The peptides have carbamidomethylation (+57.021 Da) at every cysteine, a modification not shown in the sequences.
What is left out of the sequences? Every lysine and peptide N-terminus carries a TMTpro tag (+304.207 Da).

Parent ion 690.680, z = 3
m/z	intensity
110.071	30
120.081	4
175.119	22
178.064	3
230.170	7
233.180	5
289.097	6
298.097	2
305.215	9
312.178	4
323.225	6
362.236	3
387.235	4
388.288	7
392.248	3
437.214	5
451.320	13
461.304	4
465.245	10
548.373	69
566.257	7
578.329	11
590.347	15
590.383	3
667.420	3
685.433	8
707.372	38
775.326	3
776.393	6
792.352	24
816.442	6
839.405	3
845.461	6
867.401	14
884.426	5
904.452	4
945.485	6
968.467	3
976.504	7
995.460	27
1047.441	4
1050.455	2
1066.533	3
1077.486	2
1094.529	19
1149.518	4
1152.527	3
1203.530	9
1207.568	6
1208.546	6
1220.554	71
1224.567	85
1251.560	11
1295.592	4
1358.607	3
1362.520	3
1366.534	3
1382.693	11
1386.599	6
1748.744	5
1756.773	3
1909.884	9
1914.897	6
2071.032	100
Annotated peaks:
110.071,imm(H)
305.215,tag ion
451.320,y1
465.245,b1
548.373,y2
578.329,b2
667.420,y3-H2O
685.433,y3
707.372,b3
839.405,a4
845.461,y4
867.401,b4
976.504,y5
995.460,b5
1066.533,a6
1094.529,b6
1207.568,b7-H2O
1208.546,b7-NH3
Assignment: CLECQVMCHPK, probability 99%
PTMs: only the fixed ones

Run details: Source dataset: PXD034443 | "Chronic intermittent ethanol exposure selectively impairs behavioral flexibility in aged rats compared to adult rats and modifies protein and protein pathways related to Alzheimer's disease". The sample analysed here came from Rattus norvegicus. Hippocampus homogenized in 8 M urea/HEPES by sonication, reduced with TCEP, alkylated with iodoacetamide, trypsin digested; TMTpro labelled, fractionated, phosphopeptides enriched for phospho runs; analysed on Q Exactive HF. Recorded for this sample: material: hippocampus; time: aged (70 weeks old at start); tmt mix: ethanol gavage and water gavage rats; fraction: 3. Digestion of the proteins employed trypsin. Data were collected on Q Exactive HF.